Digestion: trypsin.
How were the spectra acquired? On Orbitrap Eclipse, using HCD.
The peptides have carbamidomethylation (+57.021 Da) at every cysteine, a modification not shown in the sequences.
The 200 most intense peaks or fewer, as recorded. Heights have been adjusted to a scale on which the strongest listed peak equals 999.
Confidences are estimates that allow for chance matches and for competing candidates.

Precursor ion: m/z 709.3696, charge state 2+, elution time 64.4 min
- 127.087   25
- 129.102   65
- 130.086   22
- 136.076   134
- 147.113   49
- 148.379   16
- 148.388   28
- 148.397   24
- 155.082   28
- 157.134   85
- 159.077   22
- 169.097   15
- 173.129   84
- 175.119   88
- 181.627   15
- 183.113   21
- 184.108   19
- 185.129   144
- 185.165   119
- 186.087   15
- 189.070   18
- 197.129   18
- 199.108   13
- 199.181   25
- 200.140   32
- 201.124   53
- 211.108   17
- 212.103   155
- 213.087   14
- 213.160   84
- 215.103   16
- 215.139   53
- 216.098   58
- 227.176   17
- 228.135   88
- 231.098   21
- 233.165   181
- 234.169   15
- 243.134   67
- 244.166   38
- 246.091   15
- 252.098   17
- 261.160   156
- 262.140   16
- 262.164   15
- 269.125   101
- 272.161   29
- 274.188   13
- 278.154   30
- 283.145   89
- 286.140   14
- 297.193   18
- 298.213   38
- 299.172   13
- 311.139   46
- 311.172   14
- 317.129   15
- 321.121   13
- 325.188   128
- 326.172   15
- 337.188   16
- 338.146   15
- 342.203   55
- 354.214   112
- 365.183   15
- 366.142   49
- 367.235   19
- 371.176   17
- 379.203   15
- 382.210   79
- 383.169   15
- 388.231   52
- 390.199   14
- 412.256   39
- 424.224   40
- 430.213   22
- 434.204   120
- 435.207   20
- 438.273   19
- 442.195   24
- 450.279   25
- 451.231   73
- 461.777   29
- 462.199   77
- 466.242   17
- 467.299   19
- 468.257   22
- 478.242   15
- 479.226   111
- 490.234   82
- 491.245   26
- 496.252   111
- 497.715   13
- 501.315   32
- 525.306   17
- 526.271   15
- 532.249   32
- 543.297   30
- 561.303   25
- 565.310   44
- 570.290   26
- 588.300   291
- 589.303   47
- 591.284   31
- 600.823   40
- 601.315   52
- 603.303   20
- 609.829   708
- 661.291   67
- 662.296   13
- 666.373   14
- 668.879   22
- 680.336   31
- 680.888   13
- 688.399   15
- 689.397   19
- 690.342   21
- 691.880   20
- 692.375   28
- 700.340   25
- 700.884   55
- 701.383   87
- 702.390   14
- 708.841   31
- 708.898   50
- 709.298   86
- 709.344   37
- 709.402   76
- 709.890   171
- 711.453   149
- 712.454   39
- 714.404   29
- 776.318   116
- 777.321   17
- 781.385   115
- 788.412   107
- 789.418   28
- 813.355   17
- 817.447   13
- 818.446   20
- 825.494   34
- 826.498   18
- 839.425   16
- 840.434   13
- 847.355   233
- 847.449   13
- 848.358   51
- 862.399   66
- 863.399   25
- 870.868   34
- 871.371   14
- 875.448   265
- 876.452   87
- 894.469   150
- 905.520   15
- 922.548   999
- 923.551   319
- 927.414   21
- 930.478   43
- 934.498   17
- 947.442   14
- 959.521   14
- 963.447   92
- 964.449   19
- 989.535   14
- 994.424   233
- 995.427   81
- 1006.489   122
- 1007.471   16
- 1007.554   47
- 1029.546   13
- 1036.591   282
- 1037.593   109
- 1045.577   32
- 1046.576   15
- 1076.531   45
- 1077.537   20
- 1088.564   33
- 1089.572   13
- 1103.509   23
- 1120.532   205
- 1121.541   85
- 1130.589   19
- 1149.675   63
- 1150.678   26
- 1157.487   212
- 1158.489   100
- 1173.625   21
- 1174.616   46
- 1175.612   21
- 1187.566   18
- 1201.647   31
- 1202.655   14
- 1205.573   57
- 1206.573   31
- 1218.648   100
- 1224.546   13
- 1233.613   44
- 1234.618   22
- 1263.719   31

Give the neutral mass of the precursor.
Result 1416.725 Da; calc: (m/z − 1.00728) × 2.

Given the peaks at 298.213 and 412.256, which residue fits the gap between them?
That is a gap of 114.043, so it matches asparagine (N) (residue mass 114.043).

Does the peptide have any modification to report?
None.

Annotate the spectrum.
y1-H2O 129.102
y1-NH3 130.086
y1 147.113
a2 157.134
b2 185.129
y2 262.140
b3 298.213
y3 390.199
b4 412.256
y4 491.245
b5-NH3 526.271
b5 543.297
y5-H2O 570.290
y5 588.300
y5 isotope 589.303
b7-NH3 700.340
y6 701.383
y6 isotope 702.390
y7 788.412
y7 isotope 789.418
y8 875.448
y8 isotope 876.452
y9 1006.489
y10-NH3 1103.509
y10 1120.532
y10 isotope 1121.541
y11 1233.613
y11 isotope 1234.618

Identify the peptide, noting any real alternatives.
1. ALINMSSLPTQDK, probability 0.90
Probably co-isolated: GPNLNPNPLINVR, 2+, precursor 709.40. Ions: b2 155.082, y1 175.119, b3 269.125, y2 274.188, b4 382.210, y3 388.231, b5 496.252, y4 501.315, y6 711.453, y7 825.494, y8 922.548, y9 1036.591, y10 1149.675, y11 1263.719